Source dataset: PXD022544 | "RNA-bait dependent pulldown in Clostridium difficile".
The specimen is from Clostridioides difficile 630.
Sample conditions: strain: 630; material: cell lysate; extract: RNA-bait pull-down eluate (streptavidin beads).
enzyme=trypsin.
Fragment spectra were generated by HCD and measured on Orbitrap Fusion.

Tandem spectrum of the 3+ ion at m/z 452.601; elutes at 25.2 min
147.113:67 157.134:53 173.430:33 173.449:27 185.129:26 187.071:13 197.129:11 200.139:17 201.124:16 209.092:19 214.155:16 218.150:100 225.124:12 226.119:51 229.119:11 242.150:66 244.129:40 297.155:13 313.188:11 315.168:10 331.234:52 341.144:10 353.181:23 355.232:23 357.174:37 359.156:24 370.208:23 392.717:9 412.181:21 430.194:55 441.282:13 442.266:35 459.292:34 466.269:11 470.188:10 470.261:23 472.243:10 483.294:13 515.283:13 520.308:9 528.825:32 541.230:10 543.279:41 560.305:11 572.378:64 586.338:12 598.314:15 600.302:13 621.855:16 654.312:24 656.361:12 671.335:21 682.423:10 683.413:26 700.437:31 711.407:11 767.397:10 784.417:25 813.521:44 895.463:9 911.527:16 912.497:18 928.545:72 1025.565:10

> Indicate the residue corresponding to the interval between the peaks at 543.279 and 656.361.
For a gap of 113.082, the match is leucine or isoleucine (L/I), with residue mass 113.084.

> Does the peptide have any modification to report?
No, nothing to report.

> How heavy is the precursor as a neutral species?
Using (m/z − 1.00728) × 3, the mass is 1354.781 Da.

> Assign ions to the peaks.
{"y(1) +K": 147.11, "y(2) +A": 218.15, "y(3) +I": 331.23, "y(4) +Q": 459.29, "y(5) +L": 572.38, "y(6) +Q": 700.44, "y(7) +L": 813.52, "y(8) +D": 928.55, "y(9)^2+ +K": 528.83, "y(10)^2+ +D": 586.34, "y(11)^2+ +A": 621.86, "b(2) +IA": 185.13, "b(5) +DKD": 543.28, "b(6) +L": 656.36, "b(7) +Q": 784.42, "b(7)^2+": 392.72, "b(9) +LQ": 1025.57, "y(2)-H2O": 200.14, "y(2)-NH3": 201.12, "y(4)-H2O": 441.28, "y(4)-NH3": 442.27, "y(6)-NH3": 683.41, "y(8)-NH3": 911.53, "y(9)-NH3^2+": 520.31, "b(7)-NH3": 767.40, "a(2)": 157.13, "a(5)": 515.28, "AD internal": 187.07, "LQ-CO internal": 214.16, "DL internal": 229.12, "LQ internal": 242.15, "DK internal": 244.13, "QIA internal": 313.19, "ADK internal": 315.17, "LQL internal": 355.23, "DLQ internal": 357.17, "DKD internal": 359.16, "QLQ internal": 370.21, "ADKD internal": 430.19, "DLQL internal": 470.26, "DKDL internal": 472.24, "LQLQ internal": 483.29}

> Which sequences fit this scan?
{"IADKDLQLQIAK": 0.99}